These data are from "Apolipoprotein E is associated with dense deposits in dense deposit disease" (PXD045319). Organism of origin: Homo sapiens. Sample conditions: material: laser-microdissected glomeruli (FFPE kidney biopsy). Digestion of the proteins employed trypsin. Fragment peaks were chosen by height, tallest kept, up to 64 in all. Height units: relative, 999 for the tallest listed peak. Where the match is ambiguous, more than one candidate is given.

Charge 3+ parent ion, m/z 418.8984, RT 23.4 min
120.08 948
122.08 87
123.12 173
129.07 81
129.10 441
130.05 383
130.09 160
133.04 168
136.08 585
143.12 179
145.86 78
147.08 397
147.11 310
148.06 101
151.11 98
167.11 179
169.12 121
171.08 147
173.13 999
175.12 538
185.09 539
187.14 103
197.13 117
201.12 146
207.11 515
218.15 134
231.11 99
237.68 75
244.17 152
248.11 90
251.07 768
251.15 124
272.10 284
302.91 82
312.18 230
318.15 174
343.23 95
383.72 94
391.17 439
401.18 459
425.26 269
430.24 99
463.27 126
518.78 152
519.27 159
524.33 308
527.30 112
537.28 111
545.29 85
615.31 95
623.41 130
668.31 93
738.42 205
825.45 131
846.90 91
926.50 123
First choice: SLQTSDVVIHR
Est. probability: 99%
PTMs: none | Calculated mass: 1253.6728 Da | Error: +0.5 ppm | Explained intensity: 26% | Cleavages seen: 9 of 10 | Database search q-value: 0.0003 | Order taken from the database: S1-L2
Peaks accounted for: 175.12 [y1] | 312.18 [y2] | 425.26 [y3] | 524.33 [y4] | 623.41 [y5] | 738.42 [y6] | 825.45 [y7] | 926.50 [y8] | 201.12 [b2] | 430.24 [b4] | 518.78 [y9-H2O++] | 519.27 [y9-NH3++] | 173.13 [a2]